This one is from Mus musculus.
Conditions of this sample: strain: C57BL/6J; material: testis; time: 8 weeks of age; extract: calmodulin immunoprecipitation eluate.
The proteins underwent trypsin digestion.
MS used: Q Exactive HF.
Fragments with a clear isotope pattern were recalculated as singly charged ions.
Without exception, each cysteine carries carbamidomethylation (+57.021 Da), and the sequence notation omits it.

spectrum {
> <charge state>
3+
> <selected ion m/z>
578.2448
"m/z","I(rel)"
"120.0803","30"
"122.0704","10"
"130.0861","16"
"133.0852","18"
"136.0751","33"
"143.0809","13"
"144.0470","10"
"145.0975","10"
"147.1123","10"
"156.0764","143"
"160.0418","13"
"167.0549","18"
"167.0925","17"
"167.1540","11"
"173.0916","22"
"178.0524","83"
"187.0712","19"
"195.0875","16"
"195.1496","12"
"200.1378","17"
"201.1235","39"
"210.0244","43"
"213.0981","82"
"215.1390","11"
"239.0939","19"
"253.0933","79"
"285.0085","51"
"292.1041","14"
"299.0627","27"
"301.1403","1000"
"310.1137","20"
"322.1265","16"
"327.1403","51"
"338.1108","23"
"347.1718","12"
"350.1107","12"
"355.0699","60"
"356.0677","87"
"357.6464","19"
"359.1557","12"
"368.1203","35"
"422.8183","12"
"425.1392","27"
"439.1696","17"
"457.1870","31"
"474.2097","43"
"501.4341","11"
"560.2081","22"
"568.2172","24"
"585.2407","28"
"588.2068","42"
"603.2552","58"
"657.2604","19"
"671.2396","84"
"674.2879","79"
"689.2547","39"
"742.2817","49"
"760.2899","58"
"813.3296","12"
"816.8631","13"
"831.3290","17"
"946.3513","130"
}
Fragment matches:
m/z 156.0764: y1 +H
m/z 213.0981: y2 +G
m/z 327.1403: y3 +N
m/z 474.2097: y4 +F
m/z 603.2552: y5 +E
m/z 674.2879: y6 +A
m/z 253.0933: b2 +DH
m/z 368.1203: b3 +D
m/z 425.1392: b4 +G
m/z 588.2068: b5 +Y
m/z 689.2547: b6 +T
m/z 760.2899: b7 +A
m/z 831.3290: b8 +A
m/z 946.3513: b9 +D
m/z 195.0875: y2-H2O
m/z 310.1137: y3-NH3
m/z 457.1870: y4-NH3
m/z 585.2407: y5-H2O
m/z 657.2604: y6-NH3
m/z 350.1107: b3-H2O
m/z 671.2396: b6-H2O
m/z 742.2817: b7-H2O
m/z 813.3296: b8-H2O
m/z 560.2081: a5
m/z 359.1557: int(TAAD)
m/z 120.0803: imm F
m/z 136.0751: imm Y
Assignment: DHDGYTAADLAEFNGH (99%)
Modified residues: none; Elemental formula: C74H101N21O28; Mass error: +0.0 ppm; Explained intensity: 41%; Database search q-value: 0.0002; Peptide ends: one end was not made by the enzyme; Stretches of unproven order: D1-H2